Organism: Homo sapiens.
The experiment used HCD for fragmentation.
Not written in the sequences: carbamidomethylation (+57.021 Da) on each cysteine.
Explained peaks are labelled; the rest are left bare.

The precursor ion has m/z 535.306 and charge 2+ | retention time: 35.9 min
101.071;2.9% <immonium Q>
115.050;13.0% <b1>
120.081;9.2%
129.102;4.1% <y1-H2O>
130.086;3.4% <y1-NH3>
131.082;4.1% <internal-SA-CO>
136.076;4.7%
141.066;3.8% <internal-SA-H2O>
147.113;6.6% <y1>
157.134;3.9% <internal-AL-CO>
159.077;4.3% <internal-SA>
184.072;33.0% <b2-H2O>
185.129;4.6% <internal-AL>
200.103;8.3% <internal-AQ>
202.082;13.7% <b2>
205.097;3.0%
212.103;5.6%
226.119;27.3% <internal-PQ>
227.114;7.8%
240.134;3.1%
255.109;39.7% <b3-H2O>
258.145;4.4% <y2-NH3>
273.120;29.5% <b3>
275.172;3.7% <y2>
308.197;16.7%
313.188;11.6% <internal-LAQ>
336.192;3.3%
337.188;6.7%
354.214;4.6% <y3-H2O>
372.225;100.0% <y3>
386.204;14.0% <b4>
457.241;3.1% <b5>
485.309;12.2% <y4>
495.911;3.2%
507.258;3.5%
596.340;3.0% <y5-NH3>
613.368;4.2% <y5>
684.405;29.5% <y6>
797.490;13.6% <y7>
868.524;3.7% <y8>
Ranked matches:
1. [Carbamyl]-ASALAQIPQK: very strong
Modifications: carbamylation on the N-terminus | Elemental formula: C46H80N14O15 | Calculated monoisotopic mass: 1068.5928 Da | Matched intensity: 86% | Bonds covered: 9 of 9 | Neutral mass: 1068.597 Da | Stretches of unproven order: none